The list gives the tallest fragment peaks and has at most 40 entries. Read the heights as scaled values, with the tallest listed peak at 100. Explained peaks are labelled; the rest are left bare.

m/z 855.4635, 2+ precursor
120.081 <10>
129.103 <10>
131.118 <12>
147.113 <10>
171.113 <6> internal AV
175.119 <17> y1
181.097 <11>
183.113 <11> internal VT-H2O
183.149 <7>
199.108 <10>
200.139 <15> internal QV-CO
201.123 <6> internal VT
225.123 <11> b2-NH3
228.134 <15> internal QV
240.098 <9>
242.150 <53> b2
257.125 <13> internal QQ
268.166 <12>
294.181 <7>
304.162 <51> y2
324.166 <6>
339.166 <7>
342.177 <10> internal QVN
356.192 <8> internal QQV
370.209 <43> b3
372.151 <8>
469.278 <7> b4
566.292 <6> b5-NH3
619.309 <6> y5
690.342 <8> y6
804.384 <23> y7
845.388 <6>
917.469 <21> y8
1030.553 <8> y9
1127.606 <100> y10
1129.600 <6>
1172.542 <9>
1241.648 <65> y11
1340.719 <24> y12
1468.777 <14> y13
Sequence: IQQVNPIINAVTDER (confidence 0.99)
Molecular formula: C73H124N22O25
Calculated mass: 1708.9108 Da
Explained intensity: 79%
Observed mass: 1708.912 Da

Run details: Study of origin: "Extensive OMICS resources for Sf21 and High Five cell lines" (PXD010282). Organisms in this study: Spodoptera frugiperda and Trichoplusia ni. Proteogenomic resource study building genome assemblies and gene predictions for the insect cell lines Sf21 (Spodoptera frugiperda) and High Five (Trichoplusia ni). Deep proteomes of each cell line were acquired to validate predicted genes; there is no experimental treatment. Sample details: strain: Sf21; material: cells; extract: tryptic peptides, high pH reversed-phase prefractionated; method: MaxQuant Andromeda peak list, HCD FTMS. The enzyme used for digestion was trypsin. The software merged each recognised isotope cluster into one peak at charge 1.